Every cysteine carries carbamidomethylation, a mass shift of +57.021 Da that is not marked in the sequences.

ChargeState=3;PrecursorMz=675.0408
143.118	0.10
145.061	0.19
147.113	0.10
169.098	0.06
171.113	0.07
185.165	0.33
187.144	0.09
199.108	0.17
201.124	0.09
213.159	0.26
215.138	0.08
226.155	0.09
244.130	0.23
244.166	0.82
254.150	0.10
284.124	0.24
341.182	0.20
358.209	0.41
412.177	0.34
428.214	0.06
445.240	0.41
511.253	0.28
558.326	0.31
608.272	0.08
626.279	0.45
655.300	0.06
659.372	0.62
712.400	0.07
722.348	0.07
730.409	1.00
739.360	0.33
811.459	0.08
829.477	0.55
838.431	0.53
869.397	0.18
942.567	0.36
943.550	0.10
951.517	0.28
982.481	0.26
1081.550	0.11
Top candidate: SGVPADQVDLVIVATISNPK (secure, 99%)
Modifications: none
Molecular formula: C89H151N23O30
Error: +0.4 ppm
Bond coverage: 15 of 19
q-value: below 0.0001
Measured neutral mass: 2022.101 Da
Peak labels: 730.409 -> y7, 244.166 -> y2, 659.372 -> y6, 829.477 -> y8, 626.279 -> int PADQVD, 358.209 -> y3, 445.240 -> y4, 942.567 -> y9, 185.165 -> int LV-CO, 558.326 -> y5, 511.253 -> int PADQV, 213.159 -> int LV, 982.481 -> b10, 284.124 -> int PAD, 244.130 -> b3, 341.182 -> b4, 145.061 -> b2, 869.397 -> b9, 1081.550 -> b11, 147.113 -> y1, 143.118 -> int VA-CO, 254.150 -> int GVP, 226.155 -> y2-H2O, 187.144 -> int TI-CO, 201.124 -> int IS, 811.459 -> y8-H2O, 215.138 -> int TI, 712.400 -> y7-H2O, 171.113 -> int VA, 428.214 -> y4-NH3, 655.300 -> b7, 169.098 -> int PA

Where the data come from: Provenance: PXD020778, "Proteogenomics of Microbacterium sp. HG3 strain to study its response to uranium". Derived from Microbacterium sp. Sample details: strain: HG3. The protease used was trypsin. MS used: Q Exactive HF.